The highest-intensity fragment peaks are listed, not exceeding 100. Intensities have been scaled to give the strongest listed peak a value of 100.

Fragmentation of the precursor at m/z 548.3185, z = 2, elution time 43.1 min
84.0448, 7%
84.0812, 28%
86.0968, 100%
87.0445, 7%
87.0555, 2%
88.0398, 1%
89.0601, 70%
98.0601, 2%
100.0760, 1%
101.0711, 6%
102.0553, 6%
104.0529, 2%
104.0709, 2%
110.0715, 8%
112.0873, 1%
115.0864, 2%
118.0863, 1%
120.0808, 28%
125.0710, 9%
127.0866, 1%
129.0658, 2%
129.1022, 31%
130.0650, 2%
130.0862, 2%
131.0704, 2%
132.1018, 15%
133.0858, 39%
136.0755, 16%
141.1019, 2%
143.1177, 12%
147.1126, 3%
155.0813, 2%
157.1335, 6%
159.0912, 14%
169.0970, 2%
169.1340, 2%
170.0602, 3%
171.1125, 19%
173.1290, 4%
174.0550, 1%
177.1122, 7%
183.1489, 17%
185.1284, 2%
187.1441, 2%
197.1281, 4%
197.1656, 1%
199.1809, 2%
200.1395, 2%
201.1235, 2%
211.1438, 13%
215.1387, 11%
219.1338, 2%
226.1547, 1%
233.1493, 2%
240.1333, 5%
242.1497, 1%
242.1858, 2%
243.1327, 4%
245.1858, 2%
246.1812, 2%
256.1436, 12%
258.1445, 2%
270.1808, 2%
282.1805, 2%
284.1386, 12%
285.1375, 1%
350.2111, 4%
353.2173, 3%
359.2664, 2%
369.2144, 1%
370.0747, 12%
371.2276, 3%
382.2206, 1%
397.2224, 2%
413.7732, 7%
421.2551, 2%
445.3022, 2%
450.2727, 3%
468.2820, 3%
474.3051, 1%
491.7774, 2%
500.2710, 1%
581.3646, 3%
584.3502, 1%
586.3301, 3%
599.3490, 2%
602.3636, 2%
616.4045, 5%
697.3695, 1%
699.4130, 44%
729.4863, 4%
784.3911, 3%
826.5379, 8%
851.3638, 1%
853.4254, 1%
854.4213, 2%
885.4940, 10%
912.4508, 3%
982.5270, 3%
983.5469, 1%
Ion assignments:
- y1+ +I, 132.1018
- y2+ +S, 219.1338
- y4+ +RV, 474.3051
- y5+ +Q, 602.3636
- y6+ +P, 699.4130
- y6++, 350.2111
- y7+ +W, 885.4940
- y8++ +P, 491.7774
- b2+ +LP, 211.1438
- b3+ +W, 397.2224
- y2-H2O+, 201.1235
- y5-H2O+, 584.3502
- a2+, 183.1489
- int(PQR), 382.2206
- imm(Q-NH3), 84.0448
- imm(L/I), 86.0968
- imm(Q), 101.0711
- imm(R-NH3), 112.0873
- imm(W), 159.0912
Rank 1: LPWPQRVSI
Estimated confidence: 99%
PTMs: none | Precursor error: -1.1 ppm

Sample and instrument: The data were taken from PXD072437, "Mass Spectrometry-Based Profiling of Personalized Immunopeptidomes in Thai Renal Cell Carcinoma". Material from Homo sapiens was analysed. No protease digestion was performed before the peptides were measured. Note that the instrument was Q Exactive HF.